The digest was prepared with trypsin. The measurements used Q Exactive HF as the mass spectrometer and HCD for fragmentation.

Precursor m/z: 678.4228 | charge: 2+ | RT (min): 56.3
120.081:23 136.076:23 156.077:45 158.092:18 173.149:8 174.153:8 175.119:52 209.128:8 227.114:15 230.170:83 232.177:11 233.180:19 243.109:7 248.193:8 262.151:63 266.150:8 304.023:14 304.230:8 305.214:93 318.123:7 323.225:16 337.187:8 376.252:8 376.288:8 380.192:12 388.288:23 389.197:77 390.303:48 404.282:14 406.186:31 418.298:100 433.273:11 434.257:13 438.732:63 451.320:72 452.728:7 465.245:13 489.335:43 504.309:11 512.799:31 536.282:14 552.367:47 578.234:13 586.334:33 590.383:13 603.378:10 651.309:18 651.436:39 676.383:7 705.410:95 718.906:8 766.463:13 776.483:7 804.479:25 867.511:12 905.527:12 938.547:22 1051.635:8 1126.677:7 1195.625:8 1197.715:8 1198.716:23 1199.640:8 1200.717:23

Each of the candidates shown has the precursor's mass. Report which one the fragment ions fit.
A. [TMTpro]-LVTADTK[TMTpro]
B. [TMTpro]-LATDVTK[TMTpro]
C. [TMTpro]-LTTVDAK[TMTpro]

B, namely [TMTpro]-LATDVTK[TMTpro]. Matching the b and y ions to the spectrum gives 6 for A, 13 for B and 4 for C.

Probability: 0.99
Interpreted peaks:
b1	418.298
b4	705.410
intact tag	305.214
y1	451.320
a1	390.303
y2	552.367
b2	489.335
y3	651.436
b5	804.479
y6	938.547
b3	590.383
y5(2+)	434.257
y4	766.463
y5	867.511
b6	905.527
a5	776.483